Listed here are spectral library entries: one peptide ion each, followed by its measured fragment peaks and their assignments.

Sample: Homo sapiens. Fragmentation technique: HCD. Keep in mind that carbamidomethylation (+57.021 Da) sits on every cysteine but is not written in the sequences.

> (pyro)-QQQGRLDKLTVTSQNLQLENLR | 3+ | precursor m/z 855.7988
BEGIN PEAKS
101.072;24 = immonium Q
110.072;14
116.071;15
120.081;11
129.066;15
129.103;46
136.076;17
173.129;31 = internal TV-CO
175.119;33 = y1
183.150;12
201.124;23 = internal TV
216.098;13 = internal SQ
240.098;28 = b2
368.158;12 = b3
402.247;30 = y3
511.792;12
516.785;36 = b9-H2O^2+
525.790;15 = b9^2+
531.290;38 = y4
562.316;14
567.308;15 = b10-H2O^2+
576.314;12 = b10^2+
581.280;18 = b5
611.852;14
644.375;53 = y5
694.366;16 = b6
754.422;14 = y6-H2O
755.411;19 = y6-NH3
772.433;70 = y6
809.392;100 = b7
826.418;42
885.518;49 = y7
937.487;40 = b8
999.562;63 = y8
1050.572;17 = b9
1110.595;14 = y9-NH3
1127.619;24 = y9
1133.611;12 = b10-H2O
1214.653;51 = y10
1315.700;50 = y11
END PEAKS
Confidence in the match: very high, 99%

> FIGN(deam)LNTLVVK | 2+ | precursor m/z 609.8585
BEGIN PEAKS
86.097;69 = immonium L/I
120.081;76 = immonium F
129.102;5 = y1-H2O
130.086;4 = y1-NH3
136.076;21
143.118;10 = internal IG-CO
147.113;8 = y1
167.055;4
171.113;5 = internal IG
233.165;100 = a2
239.095;13
246.181;5 = y2
261.160;15 = b2
265.117;3
272.173;8
285.009;5
286.138;3 = internal IGN(deam)
299.062;10
345.249;6 = y3
355.070;52
373.079;3
415.036;4
418.995;5
529.347;4
596.301;5
597.292;4
614.313;5
616.376;10
673.424;5 = y6
695.375;5
696.360;6
702.357;4
713.381;6
729.458;4
786.488;23
787.510;3
887.529;13
901.532;4 = y8
958.556;67 = y9
1050.601;6
END PEAKS
Confidence in the match: very high, 98%